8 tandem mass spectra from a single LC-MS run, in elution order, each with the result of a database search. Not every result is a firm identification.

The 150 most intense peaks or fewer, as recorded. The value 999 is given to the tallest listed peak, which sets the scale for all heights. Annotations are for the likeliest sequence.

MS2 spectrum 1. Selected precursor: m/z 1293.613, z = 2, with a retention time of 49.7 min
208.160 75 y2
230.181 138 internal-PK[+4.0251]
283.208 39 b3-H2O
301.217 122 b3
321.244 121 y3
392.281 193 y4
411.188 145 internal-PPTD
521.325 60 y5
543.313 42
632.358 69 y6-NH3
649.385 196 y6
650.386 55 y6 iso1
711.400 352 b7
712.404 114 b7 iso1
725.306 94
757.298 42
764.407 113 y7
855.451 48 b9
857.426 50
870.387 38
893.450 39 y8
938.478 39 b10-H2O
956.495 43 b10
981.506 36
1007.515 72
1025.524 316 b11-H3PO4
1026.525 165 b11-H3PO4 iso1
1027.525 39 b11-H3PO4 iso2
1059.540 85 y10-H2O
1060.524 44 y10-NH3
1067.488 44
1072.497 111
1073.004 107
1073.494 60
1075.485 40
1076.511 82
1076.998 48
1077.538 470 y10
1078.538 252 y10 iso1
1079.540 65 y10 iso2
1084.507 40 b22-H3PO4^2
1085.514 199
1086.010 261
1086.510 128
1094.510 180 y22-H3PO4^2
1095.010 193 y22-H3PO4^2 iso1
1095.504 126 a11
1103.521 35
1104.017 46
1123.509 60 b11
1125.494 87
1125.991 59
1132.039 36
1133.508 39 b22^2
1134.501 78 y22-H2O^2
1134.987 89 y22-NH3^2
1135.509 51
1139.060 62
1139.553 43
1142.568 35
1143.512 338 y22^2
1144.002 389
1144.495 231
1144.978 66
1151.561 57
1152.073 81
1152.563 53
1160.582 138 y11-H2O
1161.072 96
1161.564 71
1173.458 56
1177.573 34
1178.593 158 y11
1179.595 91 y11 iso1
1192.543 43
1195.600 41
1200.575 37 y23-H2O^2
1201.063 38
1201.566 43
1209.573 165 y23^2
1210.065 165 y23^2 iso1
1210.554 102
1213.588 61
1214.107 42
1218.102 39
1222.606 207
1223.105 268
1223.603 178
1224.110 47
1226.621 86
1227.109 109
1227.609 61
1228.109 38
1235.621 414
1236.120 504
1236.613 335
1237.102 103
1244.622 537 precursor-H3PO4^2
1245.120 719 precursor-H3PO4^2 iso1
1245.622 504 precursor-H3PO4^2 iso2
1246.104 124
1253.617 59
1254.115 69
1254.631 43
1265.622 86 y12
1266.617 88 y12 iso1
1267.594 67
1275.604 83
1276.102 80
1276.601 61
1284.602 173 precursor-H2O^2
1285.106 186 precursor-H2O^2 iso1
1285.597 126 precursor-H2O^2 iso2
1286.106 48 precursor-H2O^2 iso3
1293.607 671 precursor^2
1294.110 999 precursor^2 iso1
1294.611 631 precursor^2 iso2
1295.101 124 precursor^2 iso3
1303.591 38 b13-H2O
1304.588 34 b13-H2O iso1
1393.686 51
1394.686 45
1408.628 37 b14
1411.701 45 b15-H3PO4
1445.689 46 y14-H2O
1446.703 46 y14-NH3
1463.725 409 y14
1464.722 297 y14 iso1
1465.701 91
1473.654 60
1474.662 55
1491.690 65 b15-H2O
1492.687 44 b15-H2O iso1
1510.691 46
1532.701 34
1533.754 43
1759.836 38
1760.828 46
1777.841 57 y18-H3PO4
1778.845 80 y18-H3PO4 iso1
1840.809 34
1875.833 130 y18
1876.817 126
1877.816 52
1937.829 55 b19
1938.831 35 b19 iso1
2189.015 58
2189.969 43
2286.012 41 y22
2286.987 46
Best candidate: APK[+4.0251]PPTDGSTS[+79.9663]PTSTPSEDQEALGK[+4.0251] (0.98)
Taxon: Homo sapiens

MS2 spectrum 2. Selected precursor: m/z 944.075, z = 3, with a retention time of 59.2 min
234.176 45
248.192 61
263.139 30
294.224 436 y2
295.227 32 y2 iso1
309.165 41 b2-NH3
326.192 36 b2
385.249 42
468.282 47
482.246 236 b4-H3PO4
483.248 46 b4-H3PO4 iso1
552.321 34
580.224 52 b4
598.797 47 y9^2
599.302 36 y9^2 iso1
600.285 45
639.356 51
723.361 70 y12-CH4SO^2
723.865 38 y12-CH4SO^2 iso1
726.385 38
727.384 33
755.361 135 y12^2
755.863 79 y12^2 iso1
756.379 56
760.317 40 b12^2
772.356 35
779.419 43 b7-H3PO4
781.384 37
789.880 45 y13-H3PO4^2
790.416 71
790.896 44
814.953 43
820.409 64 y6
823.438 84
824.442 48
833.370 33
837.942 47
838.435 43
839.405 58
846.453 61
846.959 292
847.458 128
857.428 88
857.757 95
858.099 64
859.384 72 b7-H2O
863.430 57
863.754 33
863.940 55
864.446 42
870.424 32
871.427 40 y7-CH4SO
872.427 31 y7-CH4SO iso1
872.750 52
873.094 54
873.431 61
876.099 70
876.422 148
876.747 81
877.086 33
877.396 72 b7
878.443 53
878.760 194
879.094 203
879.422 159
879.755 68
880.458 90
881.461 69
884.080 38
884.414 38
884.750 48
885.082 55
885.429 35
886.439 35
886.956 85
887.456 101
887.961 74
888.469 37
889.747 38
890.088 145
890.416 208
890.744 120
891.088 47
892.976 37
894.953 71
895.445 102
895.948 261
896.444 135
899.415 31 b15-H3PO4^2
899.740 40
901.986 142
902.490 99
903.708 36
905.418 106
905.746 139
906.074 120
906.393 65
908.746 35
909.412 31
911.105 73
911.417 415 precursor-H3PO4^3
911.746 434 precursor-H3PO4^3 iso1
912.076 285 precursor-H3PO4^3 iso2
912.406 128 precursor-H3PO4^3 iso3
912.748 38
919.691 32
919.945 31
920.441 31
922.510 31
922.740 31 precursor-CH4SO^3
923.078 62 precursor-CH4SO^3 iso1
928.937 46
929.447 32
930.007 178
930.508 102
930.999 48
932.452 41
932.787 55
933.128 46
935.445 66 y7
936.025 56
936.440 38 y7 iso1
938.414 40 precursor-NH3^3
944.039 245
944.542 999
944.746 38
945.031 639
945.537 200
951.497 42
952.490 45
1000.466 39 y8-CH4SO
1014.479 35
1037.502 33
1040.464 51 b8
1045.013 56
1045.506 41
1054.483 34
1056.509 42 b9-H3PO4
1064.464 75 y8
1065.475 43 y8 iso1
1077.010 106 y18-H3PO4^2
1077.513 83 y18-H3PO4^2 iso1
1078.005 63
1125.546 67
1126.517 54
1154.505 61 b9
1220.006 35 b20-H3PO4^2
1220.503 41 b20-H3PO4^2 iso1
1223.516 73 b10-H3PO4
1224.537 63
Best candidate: YR[+6.0201]SS[+79.9663]PTVYNS[+79.9663]PTDK[+4.0251]EDYM[+15.9949]TDLR[+6.0201] (0.80); else YR[+6.0201]S[+79.9663]SPTVYNS[+79.9663]PTDK[+4.0251]EDYM[+15.9949]TDLR[+6.0201] (0.15)
The doubt is over which residue is modified.
Taxon: Homo sapiens

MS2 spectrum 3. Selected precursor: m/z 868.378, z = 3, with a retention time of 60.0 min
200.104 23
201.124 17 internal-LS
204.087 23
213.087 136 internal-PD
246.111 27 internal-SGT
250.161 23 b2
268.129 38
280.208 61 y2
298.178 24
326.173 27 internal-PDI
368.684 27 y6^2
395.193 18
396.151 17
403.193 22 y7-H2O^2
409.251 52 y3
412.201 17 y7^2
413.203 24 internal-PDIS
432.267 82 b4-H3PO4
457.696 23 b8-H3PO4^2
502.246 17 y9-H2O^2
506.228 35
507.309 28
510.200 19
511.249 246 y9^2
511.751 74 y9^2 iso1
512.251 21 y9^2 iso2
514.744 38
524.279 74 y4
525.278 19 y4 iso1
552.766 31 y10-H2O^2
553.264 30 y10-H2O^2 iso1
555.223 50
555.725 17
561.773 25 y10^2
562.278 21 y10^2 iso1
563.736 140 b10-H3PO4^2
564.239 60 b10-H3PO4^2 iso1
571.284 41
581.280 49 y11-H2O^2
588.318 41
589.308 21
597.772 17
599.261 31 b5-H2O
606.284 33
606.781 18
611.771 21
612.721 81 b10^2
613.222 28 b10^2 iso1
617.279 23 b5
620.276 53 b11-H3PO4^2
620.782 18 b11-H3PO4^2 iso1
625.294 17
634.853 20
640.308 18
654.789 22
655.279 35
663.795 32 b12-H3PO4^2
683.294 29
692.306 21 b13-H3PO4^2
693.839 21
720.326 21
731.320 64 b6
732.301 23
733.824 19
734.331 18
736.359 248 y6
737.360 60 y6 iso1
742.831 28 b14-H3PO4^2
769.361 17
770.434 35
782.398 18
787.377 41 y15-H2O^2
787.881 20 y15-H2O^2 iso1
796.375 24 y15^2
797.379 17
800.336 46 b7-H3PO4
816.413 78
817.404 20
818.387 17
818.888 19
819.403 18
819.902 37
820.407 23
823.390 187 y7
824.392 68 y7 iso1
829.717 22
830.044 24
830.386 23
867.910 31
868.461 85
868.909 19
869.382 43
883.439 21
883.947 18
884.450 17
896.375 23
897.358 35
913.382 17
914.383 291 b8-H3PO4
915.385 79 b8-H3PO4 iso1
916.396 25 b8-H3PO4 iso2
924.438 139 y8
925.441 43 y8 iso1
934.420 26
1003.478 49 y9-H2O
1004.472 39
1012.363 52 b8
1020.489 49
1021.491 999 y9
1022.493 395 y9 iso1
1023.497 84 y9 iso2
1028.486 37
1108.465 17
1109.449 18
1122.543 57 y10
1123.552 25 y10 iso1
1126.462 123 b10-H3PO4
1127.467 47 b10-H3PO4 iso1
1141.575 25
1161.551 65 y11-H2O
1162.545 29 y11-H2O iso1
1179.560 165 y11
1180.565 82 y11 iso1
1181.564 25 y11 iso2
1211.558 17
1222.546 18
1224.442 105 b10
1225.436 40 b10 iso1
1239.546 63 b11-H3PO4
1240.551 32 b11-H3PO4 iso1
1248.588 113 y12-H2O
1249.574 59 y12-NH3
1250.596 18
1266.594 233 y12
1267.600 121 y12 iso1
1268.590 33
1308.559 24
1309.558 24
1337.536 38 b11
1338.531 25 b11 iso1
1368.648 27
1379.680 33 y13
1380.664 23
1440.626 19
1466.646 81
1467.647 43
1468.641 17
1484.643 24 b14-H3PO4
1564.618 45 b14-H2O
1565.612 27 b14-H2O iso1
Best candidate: SR[+6.0201]S[+79.9663]LSNS[+79.9663]NPDISGTPTSPDDEVR[+6.0201] (0.85); else SR[+6.0201]SLS[+79.9663]NS[+79.9663]NPDISGTPTSPDDEVR[+6.0201] (0.05)
The doubt is over which residue is modified.
Taxon: Homo sapiens

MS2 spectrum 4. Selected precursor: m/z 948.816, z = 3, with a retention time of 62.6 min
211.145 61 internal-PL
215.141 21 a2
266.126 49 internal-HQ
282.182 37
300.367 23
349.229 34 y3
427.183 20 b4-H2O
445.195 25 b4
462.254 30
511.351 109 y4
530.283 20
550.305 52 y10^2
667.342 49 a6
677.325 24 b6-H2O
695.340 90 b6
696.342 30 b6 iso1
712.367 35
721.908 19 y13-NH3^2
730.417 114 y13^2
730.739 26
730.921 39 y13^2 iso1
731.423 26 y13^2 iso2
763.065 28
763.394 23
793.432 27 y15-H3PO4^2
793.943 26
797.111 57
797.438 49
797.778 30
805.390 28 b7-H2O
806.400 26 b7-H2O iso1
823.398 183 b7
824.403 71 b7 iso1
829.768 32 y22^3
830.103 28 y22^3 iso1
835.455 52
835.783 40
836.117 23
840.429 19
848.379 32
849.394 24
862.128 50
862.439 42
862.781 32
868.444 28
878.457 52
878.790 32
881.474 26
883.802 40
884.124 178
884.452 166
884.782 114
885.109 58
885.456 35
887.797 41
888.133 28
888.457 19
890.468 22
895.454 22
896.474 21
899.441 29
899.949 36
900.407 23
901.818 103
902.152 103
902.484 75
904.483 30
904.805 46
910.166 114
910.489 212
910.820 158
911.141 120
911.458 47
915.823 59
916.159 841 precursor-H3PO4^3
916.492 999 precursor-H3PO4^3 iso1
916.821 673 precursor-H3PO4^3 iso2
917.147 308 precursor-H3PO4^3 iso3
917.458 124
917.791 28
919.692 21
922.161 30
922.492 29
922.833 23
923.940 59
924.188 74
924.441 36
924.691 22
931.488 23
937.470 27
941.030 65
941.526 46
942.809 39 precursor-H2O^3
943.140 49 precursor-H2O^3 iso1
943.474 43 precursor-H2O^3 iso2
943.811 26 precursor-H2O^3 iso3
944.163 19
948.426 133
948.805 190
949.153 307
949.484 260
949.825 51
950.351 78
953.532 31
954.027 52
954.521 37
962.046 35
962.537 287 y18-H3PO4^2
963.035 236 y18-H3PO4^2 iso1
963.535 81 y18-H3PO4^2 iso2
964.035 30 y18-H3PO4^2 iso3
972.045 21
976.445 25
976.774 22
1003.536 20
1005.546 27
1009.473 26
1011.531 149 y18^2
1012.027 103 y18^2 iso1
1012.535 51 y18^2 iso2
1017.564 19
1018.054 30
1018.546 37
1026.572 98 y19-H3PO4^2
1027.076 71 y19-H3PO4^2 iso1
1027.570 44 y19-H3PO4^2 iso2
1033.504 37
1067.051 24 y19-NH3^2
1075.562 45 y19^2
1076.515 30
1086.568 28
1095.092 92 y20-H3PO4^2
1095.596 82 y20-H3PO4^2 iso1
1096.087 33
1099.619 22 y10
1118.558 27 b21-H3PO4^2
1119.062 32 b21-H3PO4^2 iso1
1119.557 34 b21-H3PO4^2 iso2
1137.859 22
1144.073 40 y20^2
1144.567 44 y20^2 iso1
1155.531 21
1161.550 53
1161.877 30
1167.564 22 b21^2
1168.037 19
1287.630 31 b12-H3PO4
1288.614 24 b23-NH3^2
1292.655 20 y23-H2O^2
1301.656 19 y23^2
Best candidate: LEDSLHQPLQGS[+79.9663]PTR[+6.0201]PASAFDR[+6.0201]PAR[+6.0201] (0.90)
Taxon: Homo sapiens

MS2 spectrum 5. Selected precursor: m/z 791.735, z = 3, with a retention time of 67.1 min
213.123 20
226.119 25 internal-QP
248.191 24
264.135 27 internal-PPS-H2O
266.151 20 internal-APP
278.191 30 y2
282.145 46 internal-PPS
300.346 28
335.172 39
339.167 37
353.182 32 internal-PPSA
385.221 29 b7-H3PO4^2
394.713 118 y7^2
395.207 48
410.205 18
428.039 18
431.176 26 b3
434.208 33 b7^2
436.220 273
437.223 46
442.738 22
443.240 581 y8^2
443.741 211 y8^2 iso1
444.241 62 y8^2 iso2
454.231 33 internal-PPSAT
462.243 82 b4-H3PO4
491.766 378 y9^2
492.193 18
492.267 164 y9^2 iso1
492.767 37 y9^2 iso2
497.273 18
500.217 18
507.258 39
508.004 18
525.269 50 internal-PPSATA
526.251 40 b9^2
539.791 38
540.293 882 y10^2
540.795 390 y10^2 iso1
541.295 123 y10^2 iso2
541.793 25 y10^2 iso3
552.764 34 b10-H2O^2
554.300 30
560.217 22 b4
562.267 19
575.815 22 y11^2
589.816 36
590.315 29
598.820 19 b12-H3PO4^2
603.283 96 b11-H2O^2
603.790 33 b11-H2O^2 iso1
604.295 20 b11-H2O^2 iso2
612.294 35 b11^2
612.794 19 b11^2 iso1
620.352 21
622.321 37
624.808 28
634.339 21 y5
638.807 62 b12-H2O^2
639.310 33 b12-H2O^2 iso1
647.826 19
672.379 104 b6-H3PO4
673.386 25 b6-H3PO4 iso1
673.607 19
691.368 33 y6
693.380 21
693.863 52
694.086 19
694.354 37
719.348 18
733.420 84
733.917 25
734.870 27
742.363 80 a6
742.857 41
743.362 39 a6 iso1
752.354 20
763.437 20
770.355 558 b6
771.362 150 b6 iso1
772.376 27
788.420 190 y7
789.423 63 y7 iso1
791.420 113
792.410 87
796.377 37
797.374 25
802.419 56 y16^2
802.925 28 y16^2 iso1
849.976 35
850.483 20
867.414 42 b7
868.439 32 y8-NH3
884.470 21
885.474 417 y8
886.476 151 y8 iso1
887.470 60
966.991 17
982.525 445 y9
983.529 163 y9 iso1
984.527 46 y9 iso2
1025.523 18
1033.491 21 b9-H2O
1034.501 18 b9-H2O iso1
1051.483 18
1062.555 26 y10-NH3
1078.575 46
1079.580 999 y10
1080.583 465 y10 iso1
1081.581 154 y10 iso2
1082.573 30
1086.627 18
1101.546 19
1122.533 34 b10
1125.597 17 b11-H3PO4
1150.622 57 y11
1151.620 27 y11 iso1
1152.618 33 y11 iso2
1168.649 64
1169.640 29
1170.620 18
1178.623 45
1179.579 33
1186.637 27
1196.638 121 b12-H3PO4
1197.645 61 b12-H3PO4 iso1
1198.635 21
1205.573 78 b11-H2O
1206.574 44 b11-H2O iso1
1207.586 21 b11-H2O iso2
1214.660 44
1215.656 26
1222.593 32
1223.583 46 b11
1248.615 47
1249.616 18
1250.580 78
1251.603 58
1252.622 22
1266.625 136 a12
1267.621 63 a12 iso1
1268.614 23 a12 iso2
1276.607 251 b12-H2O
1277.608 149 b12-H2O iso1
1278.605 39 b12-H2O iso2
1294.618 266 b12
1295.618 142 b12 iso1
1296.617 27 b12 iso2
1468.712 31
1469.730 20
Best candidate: TR[+6.0201]S[+79.9663]EPLPPSATAPPPPGPMQPR[+6.0201] (0.70); else T[+79.9663]R[+6.0201]SEPLPPSATAPPPPGPMQPR[+6.0201] (0.25)
The doubt is over which residue is modified.
Taxon: Homo sapiens

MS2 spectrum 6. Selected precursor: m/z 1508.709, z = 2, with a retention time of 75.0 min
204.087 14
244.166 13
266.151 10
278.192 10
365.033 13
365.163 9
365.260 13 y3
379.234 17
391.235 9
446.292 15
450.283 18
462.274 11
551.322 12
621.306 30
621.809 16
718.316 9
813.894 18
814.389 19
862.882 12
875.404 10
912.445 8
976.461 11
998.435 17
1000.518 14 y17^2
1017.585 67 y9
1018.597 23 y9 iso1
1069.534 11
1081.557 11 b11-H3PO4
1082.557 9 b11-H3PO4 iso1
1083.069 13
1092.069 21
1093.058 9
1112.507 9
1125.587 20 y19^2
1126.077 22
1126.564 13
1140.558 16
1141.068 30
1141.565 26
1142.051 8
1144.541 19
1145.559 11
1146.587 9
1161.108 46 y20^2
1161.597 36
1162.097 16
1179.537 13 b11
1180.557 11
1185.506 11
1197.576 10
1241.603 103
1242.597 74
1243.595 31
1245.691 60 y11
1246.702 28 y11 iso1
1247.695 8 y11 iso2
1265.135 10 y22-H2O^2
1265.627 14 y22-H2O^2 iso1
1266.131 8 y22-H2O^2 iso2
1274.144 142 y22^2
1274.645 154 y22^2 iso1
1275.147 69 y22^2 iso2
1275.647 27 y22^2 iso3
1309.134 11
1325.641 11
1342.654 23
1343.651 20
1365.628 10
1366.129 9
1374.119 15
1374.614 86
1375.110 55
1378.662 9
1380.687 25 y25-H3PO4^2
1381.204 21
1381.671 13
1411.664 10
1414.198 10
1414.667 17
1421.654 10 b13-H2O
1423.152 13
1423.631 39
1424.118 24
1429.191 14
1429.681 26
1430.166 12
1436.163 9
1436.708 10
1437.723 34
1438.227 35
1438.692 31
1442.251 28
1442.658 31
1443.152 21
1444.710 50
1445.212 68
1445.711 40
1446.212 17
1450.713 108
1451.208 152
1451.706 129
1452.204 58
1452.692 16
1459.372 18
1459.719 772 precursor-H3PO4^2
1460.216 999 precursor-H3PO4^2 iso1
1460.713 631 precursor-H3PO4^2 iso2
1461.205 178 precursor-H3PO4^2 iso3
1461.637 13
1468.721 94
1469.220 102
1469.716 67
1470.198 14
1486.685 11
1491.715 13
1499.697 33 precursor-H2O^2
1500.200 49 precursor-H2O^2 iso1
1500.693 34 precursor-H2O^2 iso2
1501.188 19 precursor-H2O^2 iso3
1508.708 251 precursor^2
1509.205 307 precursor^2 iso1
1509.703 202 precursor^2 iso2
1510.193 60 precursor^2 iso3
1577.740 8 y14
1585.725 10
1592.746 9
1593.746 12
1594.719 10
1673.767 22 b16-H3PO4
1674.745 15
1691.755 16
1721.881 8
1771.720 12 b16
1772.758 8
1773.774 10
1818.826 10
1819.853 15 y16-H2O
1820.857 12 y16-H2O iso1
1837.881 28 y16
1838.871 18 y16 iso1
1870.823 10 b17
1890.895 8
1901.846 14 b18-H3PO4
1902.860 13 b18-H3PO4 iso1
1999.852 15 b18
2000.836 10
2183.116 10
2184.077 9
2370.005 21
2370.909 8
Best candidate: TGGSS[+79.9663]PEALHR[+6.0201]PYGC[+57.0215]DVEPQALNEAIR[+6.0201] (0.65); else TGGS[+79.9663]SPEALHR[+6.0201]PYGC[+57.0215]DVEPQALNEAIR[+6.0201] (0.10); else T[+79.9663]GGSSPEALHR[+6.0201]PYGC[+57.0215]DVEPQALNEAIR[+6.0201] (0.10)
The doubt is over which residue is modified.
Taxon: Homo sapiens

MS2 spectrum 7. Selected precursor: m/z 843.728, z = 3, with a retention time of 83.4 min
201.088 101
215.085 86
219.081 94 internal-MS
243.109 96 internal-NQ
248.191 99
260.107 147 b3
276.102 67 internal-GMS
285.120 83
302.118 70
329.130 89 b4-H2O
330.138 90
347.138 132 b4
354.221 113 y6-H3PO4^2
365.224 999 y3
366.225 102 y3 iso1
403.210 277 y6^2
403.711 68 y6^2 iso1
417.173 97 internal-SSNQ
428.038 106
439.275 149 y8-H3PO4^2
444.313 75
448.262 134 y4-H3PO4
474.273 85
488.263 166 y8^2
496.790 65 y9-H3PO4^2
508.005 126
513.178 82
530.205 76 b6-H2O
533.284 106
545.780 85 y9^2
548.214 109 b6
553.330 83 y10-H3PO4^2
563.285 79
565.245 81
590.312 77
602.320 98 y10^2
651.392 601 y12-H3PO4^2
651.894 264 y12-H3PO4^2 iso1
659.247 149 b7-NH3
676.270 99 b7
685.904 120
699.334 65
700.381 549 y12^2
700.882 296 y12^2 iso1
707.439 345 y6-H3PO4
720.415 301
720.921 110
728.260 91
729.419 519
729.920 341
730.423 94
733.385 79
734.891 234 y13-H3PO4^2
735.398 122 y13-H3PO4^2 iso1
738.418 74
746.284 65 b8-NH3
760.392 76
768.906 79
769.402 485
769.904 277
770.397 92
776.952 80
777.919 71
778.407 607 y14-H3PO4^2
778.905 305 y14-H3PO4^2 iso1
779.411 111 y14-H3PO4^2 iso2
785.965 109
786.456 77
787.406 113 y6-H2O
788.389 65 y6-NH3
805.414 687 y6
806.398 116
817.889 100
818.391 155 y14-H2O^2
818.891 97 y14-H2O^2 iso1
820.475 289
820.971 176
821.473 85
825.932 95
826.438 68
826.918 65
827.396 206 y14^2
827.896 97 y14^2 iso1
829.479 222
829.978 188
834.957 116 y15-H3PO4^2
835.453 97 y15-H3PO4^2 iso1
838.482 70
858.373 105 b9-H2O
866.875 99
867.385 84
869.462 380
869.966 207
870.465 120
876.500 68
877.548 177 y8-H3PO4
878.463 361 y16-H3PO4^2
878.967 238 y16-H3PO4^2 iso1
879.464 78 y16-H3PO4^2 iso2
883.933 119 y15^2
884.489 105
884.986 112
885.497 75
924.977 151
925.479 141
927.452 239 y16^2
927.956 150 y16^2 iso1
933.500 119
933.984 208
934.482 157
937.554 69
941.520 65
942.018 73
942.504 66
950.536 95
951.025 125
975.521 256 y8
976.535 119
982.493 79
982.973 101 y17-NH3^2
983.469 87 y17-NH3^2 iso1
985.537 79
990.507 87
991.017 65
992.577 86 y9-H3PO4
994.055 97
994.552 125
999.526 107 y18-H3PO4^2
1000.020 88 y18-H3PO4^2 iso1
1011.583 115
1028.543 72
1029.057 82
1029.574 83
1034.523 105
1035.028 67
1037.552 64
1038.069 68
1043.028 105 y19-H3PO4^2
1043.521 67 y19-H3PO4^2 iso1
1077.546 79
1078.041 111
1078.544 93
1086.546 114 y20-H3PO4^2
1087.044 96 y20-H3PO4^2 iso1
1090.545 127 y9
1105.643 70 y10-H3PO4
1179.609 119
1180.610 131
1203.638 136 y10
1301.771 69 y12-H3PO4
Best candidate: AGMSSNQSISS[+79.9663]PVLDAVPR[+6.0201]T[+79.9663]PSR[+6.0201] (0.95)
Taxon: Homo sapiens

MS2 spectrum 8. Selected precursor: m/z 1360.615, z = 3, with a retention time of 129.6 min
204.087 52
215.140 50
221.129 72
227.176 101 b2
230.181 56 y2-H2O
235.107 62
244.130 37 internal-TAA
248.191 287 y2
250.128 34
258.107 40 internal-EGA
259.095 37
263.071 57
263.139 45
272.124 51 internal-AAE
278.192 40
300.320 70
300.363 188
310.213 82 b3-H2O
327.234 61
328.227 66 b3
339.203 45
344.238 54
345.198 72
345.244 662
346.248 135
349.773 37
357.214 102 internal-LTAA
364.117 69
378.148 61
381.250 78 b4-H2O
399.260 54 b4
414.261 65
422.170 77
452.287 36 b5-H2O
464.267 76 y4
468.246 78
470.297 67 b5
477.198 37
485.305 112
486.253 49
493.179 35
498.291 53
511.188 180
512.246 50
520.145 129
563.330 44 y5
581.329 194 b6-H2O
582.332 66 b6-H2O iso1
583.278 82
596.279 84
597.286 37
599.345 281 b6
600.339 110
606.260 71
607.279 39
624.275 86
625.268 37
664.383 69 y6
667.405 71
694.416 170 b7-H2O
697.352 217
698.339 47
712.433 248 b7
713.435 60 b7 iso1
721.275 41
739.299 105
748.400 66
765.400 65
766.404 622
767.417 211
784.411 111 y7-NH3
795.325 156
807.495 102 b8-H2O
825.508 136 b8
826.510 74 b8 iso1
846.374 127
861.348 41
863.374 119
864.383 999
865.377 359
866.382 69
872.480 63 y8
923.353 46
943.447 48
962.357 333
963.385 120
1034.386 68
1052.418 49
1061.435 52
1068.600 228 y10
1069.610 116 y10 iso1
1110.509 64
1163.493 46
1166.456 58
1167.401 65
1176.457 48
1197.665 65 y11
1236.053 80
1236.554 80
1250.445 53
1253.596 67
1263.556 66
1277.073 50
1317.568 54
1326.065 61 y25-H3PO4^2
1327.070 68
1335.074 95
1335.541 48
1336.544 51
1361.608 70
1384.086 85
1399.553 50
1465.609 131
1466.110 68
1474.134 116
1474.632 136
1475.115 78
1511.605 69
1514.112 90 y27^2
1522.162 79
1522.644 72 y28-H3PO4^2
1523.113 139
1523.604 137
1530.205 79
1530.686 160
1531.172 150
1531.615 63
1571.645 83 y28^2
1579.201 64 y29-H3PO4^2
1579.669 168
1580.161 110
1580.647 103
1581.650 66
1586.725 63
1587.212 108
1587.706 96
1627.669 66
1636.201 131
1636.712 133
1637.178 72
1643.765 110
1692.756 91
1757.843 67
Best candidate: LLTAAELLLDYDTGSEEAEEGAES[+79.9663]S[+79.9663]QEPVAHTVSEPK[+4.0251] (0.25); else LLTAAELLLDYDTGS[+79.9663]EEAEEGAES[+79.9663]SQEPVAHTVSEPK[+4.0251] (0.15); else LLTAAELLLDYDTGS[+79.9663]EEAEEGAESS[+79.9663]QEPVAHTVSEPK[+4.0251] (0.10); else LLTAAELLLDY[+79.9663]DTGSEEAEEGAES[+79.9663]SQEPVAHTVSEPK[+4.0251] (0.10)
The doubt is over which residue is modified.

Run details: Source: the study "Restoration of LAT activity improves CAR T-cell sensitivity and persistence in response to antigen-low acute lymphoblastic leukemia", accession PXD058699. Organism(s): Homo sapiens. Conditions of this sample: strain: Jurkat (CD22BBz CAR clone) co-incubated with NALM6; material: cells; time: 15 min co-incubation; extract: phosphopeptides (TiO2 and Fe-NTA enrichment); fraction: high pH fraction 11. The peptides come from proteins digested with trypsin. Fragmentation: HCD; instrument: Q Exactive HF-X.